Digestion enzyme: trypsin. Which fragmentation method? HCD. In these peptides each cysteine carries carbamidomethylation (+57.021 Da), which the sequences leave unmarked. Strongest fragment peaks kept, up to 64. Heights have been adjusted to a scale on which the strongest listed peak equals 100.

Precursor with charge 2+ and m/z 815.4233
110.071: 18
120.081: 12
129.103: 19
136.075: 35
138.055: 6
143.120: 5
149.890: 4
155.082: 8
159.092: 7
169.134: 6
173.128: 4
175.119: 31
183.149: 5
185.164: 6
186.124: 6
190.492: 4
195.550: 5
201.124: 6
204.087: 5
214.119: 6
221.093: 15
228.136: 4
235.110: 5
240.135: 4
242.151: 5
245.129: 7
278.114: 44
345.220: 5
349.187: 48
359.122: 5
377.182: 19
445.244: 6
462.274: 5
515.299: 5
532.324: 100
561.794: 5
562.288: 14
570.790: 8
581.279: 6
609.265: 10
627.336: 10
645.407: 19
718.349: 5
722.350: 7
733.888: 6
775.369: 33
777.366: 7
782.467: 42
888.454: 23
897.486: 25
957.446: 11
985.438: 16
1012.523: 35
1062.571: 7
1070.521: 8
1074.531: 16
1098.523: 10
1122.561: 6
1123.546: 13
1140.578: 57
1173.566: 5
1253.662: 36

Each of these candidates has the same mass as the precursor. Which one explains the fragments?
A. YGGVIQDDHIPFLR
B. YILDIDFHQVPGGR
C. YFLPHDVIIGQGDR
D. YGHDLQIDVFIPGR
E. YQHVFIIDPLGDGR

A; YGGVIQDDHIPFLR.

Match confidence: very high
Fragment ions:
- 110.071: Imm-H
- 120.081: Imm-F
- 136.075: Imm-Y
- 175.119: y1
- 214.119: int. GGV
- 221.093: b2
- 242.151: int. IQ
- 245.129: int. PF
- 278.114: b3
- 349.187: a4
- 359.122: int. QDD
- 377.182: b4
- 515.299: y4-NH3
- 532.324: y4
- 561.794: y9-H2O^2+
- 570.790: y9^2+
- 627.336: y10^2+
- 645.407: y5
- 733.888: y13^2+
- 782.467: y6
- 897.486: y7
- 957.446: a9
- 985.438: b9
- 1012.523: y8
- 1070.521: a10
- 1098.523: b10
- 1122.561: y9-H2O
- 1123.546: y9-NH3
- 1140.578: y9
- 1253.662: y10